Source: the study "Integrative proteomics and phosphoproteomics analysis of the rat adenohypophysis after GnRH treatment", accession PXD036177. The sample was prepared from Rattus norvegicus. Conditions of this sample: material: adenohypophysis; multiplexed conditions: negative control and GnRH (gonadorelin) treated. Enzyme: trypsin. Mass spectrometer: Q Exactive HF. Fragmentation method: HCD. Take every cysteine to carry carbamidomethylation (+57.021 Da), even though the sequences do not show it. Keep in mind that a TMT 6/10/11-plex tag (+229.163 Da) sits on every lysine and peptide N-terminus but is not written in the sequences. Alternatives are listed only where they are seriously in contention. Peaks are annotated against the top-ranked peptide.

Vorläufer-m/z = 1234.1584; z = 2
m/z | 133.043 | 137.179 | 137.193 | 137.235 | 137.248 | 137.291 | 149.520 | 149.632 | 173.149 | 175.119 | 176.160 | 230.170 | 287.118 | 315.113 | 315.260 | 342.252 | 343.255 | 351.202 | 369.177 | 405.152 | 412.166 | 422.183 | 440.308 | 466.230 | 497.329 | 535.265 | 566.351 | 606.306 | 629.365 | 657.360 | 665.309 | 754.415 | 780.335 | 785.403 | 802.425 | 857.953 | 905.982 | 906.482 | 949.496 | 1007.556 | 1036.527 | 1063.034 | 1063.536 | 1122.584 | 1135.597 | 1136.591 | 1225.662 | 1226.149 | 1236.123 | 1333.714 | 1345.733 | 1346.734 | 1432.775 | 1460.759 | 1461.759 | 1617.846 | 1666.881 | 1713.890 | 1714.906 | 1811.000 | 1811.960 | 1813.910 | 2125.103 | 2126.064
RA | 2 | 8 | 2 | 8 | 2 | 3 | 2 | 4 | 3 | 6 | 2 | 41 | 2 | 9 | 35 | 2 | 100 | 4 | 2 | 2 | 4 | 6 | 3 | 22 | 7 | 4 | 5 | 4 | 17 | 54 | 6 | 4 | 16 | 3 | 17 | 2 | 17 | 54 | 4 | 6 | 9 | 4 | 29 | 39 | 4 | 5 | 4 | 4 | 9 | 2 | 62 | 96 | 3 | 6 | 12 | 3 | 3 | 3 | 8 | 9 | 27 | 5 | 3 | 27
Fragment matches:
175.12: y1 +R
422.18: y3 +SC
535.27: y4 +L
606.31: y5 +A
802.43: y7 +PV
949.50: y8 +F
1036.53: y9 +S
1135.60: y10 +V
1345.73: y12 +PI
1460.76: y13 +D
1713.89: y16 +PGV
905.98: y17++ +P
1063.03: y20++ +PGC
343.26: b1 +L
440.31: b2 +P
497.33: b3 +G
657.36: b4 +C
754.42: b5 +P
1007.56: b8 +PGV
1122.58: b9 +D
405.15: y3-NH3
785.40: y7-NH3
315.26: a1
629.37: a4
315.11: int(PGC)
351.20: int(PPGV)
369.18: int(PGVD)
412.17: int(PGCP)
466.23: int(PPGVD)
133.04: imm C(cam)
230.17: intact tag
1136.59: y10 13C
1346.73: y12 13C
Peptide matches:
1. LPGCPPGVDPIVSFPVALSCR, 0.99
Modified residues: only the fixed ones; Chemical formula: C108[13C]4H180N27[15N]O30S2; Precursor mass error: +2.3 ppm; Matched intensity: 69%; Bond coverage: 15 of 20; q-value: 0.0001; Measured neutral mass: 2466.302 Da; Order taken from the database: P6-V8, P10-I11, P15-V16, S19-C20